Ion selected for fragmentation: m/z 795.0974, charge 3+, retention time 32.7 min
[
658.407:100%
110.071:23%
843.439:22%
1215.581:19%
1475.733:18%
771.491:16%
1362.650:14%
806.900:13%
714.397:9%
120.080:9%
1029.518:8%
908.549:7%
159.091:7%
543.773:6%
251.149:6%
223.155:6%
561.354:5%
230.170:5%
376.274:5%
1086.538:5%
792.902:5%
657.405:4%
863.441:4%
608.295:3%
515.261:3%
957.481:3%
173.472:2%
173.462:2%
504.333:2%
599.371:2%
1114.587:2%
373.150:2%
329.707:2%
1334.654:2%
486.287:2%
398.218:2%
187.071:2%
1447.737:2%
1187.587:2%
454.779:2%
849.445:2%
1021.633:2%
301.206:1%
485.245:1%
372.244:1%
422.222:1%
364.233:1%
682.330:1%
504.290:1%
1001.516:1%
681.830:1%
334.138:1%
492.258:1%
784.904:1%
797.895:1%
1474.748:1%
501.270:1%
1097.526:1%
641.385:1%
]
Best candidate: (+229.16)-AANLDEWGEFLHLPGQK(+229.16) [0.99]
Modifications: a TMT 6/10/11-plex tag on the N-terminus and a TMT 6/10/11-plex tag on K17; Monoisotopic mass: 2382.2738 Da; Matched intensity: 88%; Bonds covered: 16 of 16; Protein: Vacuolar protein sorting-associated protein 1 (CTHT_0061810, G0SFF0); Position in protein: 108-124; Organism: Chaetomium thermophilum
Fragment assignments: imm H (110.071); imm F (120.080); imm W (159.091); int(GE) (187.071); int(LH-28) (223.155); tag ion (230.170); int(LH) (251.149); b1 (301.206); y4(2+) (329.707); int(GEF) (334.138); int(LHL) (364.233); b2 (372.244); int(EWG) (373.150); y1 (376.274); int(FLH) (398.218); y6(2+) (454.779); b3 (486.287); y2 (504.333); y3 (561.354); b4 (599.371); y4-17 (641.385); y4 (658.407); b5 (714.397); y5 (771.491); b12-18(2+) (797.895); b12(2+) (806.900); b6 (843.439); b13(2+) (863.441); y6 (908.549); a7 (1001.516); y7 (1021.633); b7 (1029.518); b8 (1086.538); a9 (1187.587); b9 (1215.581); a10 (1334.654); b10 (1362.650); a11 (1447.737); b11 (1475.733)

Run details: Source organism: Thermochaetoides thermophila. The sample: strain: CGMCC 3.17990; material: mycelium; medium: CCM medium; time: 3 days growth; temperature: 30, 50 and 55 °C mixed in one TMT set; fraction: 6. The proteins underwent trypsin digestion. Setup: Q Exactive Plus, HCD.